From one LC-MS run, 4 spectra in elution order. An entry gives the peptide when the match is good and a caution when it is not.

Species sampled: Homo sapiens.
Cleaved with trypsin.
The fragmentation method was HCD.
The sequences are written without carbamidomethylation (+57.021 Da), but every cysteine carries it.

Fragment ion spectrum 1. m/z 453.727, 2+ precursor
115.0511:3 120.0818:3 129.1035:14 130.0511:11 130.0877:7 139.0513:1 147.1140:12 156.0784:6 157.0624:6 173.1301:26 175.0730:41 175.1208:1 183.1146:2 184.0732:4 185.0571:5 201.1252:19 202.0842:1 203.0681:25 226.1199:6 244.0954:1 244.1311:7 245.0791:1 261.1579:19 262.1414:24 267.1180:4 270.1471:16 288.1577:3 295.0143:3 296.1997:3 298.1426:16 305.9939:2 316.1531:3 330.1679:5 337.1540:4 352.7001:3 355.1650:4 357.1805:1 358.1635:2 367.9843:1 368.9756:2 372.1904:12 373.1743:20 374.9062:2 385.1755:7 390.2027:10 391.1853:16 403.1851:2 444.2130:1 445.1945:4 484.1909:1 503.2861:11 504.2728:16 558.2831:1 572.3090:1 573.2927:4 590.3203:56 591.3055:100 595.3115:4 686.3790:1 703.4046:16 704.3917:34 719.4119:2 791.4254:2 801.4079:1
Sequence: DSISIEN(deam)K
Match probability: 0.99
Ion assignments: 147.1140: y1; 262.1414: y2; 391.1853: y3; 504.2728: y4; 591.3055: y5; 704.3917: y6; 352.7001: y6++; 791.4254: y7; 203.0681: b2; 316.1531: b3; 403.1851: b4; 129.1035: y1-H2O; 130.0877: y1-NH3; 244.1311: y2-H2O; 373.1743: y3-H2O; 573.2927: y5-H2O; 686.3790: y6-H2O; 185.0571: b2-H2O; 298.1426: b3-H2O; 385.1755: b4-H2O; 175.0730: a2; 288.1577: a3; 173.1301: SI-CO internal; 183.1146: SI-H2O internal; 201.1252: SI internal; 245.0791: EN(deam) internal; 330.1679: SIE internal; 358.1635: IEN(deam) internal; 445.1945: SIEN(deam) internal

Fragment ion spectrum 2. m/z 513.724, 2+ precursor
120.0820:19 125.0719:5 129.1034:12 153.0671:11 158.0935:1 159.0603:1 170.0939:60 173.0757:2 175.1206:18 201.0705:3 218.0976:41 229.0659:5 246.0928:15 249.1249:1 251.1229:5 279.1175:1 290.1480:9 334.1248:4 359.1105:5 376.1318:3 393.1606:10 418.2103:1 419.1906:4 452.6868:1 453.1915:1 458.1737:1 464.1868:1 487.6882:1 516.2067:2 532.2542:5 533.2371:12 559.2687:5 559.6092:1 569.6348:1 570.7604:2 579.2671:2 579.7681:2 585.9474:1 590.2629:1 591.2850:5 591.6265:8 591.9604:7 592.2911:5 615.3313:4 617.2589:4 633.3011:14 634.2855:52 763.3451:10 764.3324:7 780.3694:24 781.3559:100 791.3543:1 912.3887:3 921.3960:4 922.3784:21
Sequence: NMFTNQ(deam)DR
Match probability: 0.85
Alternative assignments: NMFTN(deam)QDR [0.10]
Same sequence; the site is what is uncertain.
Ion assignments (top candidate): 175.1206: y1; 290.1480: y2; 419.1906: y3; 533.2371: y4; 634.2855: y5; 781.3559: y6; 912.3887: y7; 246.0928: b2; 393.1606: b3; 158.0935: y1-NH3; 516.2067: y4-NH3; 617.2589: y5-NH3; 763.3451: y6-H2O; 764.3324: y6-NH3; 229.0659: b2-NH3; 376.1318: b3-NH3; 218.0976: a2; 249.1249: FT internal; 251.1229: MF-CO internal; 279.1175: MF internal; 120.0820: F immonium

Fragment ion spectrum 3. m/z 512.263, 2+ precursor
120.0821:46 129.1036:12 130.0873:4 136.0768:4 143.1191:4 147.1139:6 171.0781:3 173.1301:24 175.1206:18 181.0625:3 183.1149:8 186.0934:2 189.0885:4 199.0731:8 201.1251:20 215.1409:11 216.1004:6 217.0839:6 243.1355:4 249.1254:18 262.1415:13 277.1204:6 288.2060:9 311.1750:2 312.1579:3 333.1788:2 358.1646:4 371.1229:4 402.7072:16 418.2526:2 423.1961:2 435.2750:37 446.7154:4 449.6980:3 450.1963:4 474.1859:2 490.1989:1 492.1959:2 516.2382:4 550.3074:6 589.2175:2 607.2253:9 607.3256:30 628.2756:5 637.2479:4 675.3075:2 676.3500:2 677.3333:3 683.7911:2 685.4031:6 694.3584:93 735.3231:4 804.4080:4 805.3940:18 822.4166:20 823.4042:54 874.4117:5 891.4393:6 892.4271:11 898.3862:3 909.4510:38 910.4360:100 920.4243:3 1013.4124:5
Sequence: ISQ(deam)SGDFLR
Match probability: 0.55
Alternative assignments: ISQSGDFLR with an M+1 precursor [0.45]
The extra dalton could be deamidation or an isotope peak.
Ion assignments (top candidate): 175.1206: y1; 288.2060: y2; 435.2750: y3; 550.3074: y4; 607.3256: y5; 694.3584: y6; 823.4042: y7; 910.4360: y8; 201.1251: b2; 418.2526: y3-NH3; 676.3500: y6-H2O; 677.3333: y6-NH3; 805.3940: y7-H2O; 892.4271: y8-H2O; 446.7154: y8-H2O++; 183.1149: b2-H2O; 312.1579: b3-H2O; 173.1301: a2; 189.0885: SQ(deam)-CO internal; 199.0731: SQ(deam)-H2O internal; 217.0839: SQ(deam) internal; 120.0821: F immonium

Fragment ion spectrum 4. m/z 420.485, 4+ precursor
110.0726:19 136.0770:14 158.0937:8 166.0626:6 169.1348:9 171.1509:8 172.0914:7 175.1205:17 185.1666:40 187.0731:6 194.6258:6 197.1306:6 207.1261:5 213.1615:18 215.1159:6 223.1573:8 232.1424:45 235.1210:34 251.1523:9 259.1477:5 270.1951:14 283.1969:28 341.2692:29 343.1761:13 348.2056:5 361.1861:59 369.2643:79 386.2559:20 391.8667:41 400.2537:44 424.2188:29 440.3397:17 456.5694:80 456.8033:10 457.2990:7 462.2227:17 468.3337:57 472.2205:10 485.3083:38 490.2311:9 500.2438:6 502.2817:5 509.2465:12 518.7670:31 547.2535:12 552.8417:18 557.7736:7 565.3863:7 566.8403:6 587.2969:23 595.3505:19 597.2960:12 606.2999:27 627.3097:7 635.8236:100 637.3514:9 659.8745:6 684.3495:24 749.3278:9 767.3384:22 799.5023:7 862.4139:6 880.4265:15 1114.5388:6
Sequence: RIVVPPHLGYGEEGR
Match probability: 0.99
Ion assignments: 175.1205: y1; 232.1424: y2; 361.1861: y3; 490.2311: y4; 547.2535: y5; 767.3384: y7; 880.4265: y8; 509.2465: y9++; 1114.5388: y10; 557.7736: y10++; 606.2999: y11++; 270.1951: b2; 369.2643: b3; 468.3337: b4; 565.3863: b5; 283.1969: b5++; 799.5023: b7; 400.2537: b7++; 485.3083: b9++; 566.8403: b10++; 595.3505: b11++; 659.8745: b12++; 158.0937: y1-NH3; 215.1159: y2-NH3; 343.1761: y3-H2O; 172.0914: y3-H2O++; 472.2205: y4-H2O; 749.3278: y7-H2O; 862.4139: y8-H2O; 500.2438: y9-H2O++; 597.2960: y11-H2O++; 341.2692: a3; 440.3397: a4; 169.1348: VP-CO internal; 185.1666: IV-CO internal; 187.0731: GE internal; 197.1306: VP internal; 207.1261: PH-CO internal; 213.1615: IV internal; 223.1573: HL-CO internal; 235.1210: PH internal; 251.1523: HL internal; 348.2056: PHL internal; 502.2817: PPHLG internal; 110.0726: H immonium; 136.0770: Y immonium